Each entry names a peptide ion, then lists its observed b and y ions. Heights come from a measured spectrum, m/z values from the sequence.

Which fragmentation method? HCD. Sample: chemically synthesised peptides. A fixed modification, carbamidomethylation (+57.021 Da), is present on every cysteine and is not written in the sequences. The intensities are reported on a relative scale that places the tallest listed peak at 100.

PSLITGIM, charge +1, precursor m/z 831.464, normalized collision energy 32
150.058 4 y1
185.092 25 b2
263.142 6 y2
298.176 100 b3
411.260 31 b4
512.308 9 b5
569.329 27 b6
682.413 10 b7

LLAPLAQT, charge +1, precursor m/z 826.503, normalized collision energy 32
227.175 21 b2
248.124 19 y2
298.213 11 b3
319.161 15 y3
395.265 25 b4
432.245 2 y4
508.349 13 b5
529.298 100 y5
579.386 10 b6
600.335 19 y6
707.445 3 b7

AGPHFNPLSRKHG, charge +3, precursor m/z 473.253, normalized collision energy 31
129.066 9 b2
213.098 42 y2
226.119 5 b3
312.648 8 b6++
341.193 5 y3
361.174 10 b7++
363.178 8 b4
397.735 43 y7++
454.757 16 y8++
497.294 5 y4
510.246 8 b5
528.291 38 y9++
539.283 7 b10++
584.326 100 y5
596.820 50 y10++
603.331 30 b11++
624.289 80 b6
645.347 16 y11++
673.857 12 y12++
697.410 15 y6
794.463 27 y7
908.506 13 y8
1055.574 6 y9

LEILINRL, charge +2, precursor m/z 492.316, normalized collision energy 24
132.102 2 y1
243.134 88 b2
288.203 1 y2
314.711 1 y5++
356.218 33 b3
371.253 16 y6++
402.246 22 y3
426.769 4 b7++
469.302 12 b4
515.330 57 y4
582.386 2 b5
628.414 73 y5
741.498 100 y6
852.530 3 b7
870.541 12 y7

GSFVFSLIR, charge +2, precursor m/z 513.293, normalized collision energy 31
145.061 2 b2
175.119 6 y1
288.203 4 y2
292.129 14 b3
318.197 1 y5++
391.198 6 b4
401.287 5 y3
488.319 29 y4
635.388 100 y5
734.456 37 y6
881.524 7 y7

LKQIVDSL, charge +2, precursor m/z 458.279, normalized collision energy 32
132.102 100 y1
219.134 89 y2
242.186 30 b2
334.161 11 y3
370.245 62 b3
392.732 2 b7++
433.229 3 y4
483.329 28 b4
546.313 2 y5
582.397 21 b5
697.424 13 b6
784.456 16 b7
802.467 16 y7